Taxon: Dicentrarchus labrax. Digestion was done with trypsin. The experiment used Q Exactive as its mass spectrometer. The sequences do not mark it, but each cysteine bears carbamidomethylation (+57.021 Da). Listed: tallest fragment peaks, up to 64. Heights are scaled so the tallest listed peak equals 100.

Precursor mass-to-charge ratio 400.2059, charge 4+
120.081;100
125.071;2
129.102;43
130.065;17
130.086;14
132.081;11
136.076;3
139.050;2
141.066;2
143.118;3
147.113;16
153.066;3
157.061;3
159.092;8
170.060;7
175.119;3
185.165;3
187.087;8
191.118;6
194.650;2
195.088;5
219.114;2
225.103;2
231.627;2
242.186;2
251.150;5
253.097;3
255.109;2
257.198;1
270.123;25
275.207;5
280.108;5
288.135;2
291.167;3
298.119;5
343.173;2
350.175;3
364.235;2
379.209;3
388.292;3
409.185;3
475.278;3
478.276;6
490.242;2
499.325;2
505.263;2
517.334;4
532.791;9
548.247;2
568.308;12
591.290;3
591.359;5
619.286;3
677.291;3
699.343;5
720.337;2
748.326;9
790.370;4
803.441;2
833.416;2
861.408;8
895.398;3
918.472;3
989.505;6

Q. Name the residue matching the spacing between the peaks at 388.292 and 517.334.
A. The gap amounts to 129.042; the matching residue is glutamate (E) at residue mass 129.043.

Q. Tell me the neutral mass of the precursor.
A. Result 1596.794 Da; calc: (m/z − 1.00728) × 4.

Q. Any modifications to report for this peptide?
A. No modifications to list.

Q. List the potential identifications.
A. EWFADRFEELKK - near certain

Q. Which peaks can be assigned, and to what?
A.
mz,ion
147.11,y1+
275.21,y2+
388.29,y3+
194.65,y3++
517.33,y4+
475.28,y7++
532.79,y8++
568.31,y9++
379.21,y9+++
129.10,y1-H2O+
130.09,y1-NH3+
257.20,y2-H2O+
499.33,y4-H2O+
298.12,b2-H2O+
288.14,a2+
191.12,int. FA-CO
219.11,int. FA
242.19,int. LK
343.17,int. ADR
490.24,int. FADR
548.25,int. DRFE
120.08,immonium F
159.09,immonium W

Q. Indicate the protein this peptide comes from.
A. 2-oxoadipate dehydrogenase complex component E1 (A0A8C4IHJ2), residues 151 to 162; it is shared, with other genes numbering 2.

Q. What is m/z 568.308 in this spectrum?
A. The ion observed at m/z 568.308 is y9++. It represents the last 9 residues (ADRFEELKK), charge 2+.

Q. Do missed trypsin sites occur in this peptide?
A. The chain stayed uncut after R6 and K11, which makes 2.